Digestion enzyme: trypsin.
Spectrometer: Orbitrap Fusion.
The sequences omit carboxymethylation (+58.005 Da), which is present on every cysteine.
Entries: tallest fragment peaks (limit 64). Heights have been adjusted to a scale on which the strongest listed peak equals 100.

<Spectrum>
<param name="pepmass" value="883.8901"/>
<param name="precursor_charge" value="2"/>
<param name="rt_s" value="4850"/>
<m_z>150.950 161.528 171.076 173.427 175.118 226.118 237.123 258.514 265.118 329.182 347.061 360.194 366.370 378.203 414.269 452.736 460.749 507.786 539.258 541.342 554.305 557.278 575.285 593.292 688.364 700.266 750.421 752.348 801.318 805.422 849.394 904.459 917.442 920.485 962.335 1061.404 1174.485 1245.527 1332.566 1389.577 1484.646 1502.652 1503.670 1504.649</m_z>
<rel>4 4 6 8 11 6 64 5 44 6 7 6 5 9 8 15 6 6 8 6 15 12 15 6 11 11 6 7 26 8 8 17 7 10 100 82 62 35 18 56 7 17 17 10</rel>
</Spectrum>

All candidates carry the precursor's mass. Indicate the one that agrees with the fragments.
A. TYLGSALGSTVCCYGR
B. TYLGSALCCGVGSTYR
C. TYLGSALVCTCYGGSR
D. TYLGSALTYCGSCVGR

Answer: C

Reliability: secure, 99%
Fragment ions: 962.335 (y8), 1061.404 (y9), 237.123 (a2), 1174.485 (y10), 1389.577 (y13), 265.118 (b2), 1245.527 (y11), 801.318 (y7), 1332.566 (y12), 1502.652 (y14), 575.285 (b6-H2O), 700.266 (y6), 175.118 (y1), 688.364 (b7-H2O), 378.203 (b3), 539.258 (y5), 1484.646 (y14-H2O), 593.292 (b6), 329.182 (internal-LGSA), 360.194 (b3-H2O)